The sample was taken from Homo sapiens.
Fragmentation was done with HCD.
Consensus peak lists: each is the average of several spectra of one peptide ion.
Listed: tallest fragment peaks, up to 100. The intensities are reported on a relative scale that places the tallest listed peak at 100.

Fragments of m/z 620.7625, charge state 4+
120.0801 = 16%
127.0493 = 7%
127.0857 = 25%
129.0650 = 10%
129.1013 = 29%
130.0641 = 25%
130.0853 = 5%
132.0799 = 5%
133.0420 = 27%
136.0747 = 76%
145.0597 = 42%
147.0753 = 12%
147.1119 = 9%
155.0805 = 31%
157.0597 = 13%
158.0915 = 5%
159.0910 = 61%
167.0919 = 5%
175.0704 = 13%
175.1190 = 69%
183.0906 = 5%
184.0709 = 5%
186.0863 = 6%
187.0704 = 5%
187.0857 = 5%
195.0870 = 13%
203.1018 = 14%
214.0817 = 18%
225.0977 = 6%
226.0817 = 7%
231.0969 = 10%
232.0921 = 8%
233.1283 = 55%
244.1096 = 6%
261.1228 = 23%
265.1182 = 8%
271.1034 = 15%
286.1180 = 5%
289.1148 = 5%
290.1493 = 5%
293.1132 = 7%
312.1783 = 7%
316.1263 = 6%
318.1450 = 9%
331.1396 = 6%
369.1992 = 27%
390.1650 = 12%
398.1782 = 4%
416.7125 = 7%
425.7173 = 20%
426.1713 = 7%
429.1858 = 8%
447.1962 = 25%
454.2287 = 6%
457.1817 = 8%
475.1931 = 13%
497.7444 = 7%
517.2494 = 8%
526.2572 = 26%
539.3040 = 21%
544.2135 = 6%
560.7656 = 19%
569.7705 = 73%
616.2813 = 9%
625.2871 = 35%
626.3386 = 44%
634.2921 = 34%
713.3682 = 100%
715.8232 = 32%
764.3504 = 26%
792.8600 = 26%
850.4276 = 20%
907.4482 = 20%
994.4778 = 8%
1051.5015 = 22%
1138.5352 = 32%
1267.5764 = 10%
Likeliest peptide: SGSGWSSSC(cam)GPYESGSGHSSGLGHR
Assignment confidence: 0.99
Elemental formula: C100H146N34O39S
Calculated monoisotopic mass: 2479.0207 Da
Intensity explained: 82%
Residues the ladder does not order: S1-G2, S6-C9, G21-L22
Assigned peaks: 127.0493 b_2-H2O, 127.0857 int GP-CO, 133.0420 imm. C(cam), 136.0747 imm. Y, 145.0597 b_2, 147.0753 int SS-CO, 155.0805 int GP, 157.0597 int SS-H2O, 158.0915 y_1-NH3, 159.0910 imm. W, 167.0919 int GH-CO, 175.0704 int SS, 175.1190 y_1, 195.0870 int GH, 214.0817 b_3-H2O, 225.0977 int HS, 232.0921 b_3, 244.1096 int GW, 261.1228 a_4, 265.1182 int YE-CO, 271.1034 b_4-H2O, 289.1148 b_4, 293.1132 int YE, 312.1783 y_2, 318.1450 int GPY, 331.1396 int SGW, 369.1992 y_3, 390.1650 int PYE, 416.7125 y_8-H2O^2, 425.7173 y_8^2, 447.1962 a_5, 454.2287 y_9^2, 457.1817 b_5-H2O, 475.1931 b_5, 497.7444 y_10^2, 517.2494 y_11-H2O^2, 526.2572 y_11^2, 539.3040 y_5, 544.2135 b_6-H2O, 560.7656 y_12-H2O^2, 569.7705 y_12^2, 625.2871 y_13-H2O^2, 626.3386 y_6, 634.2921 y_13^2, 713.3682 y_7, 715.8232 y_14^2, 764.3504 y_15^2, 792.8600 y_16^2, 850.4276 y_8, 907.4482 y_9, 994.4778 y_10, 1051.5015 y_11, 1138.5352 y_12, 1267.5764 y_13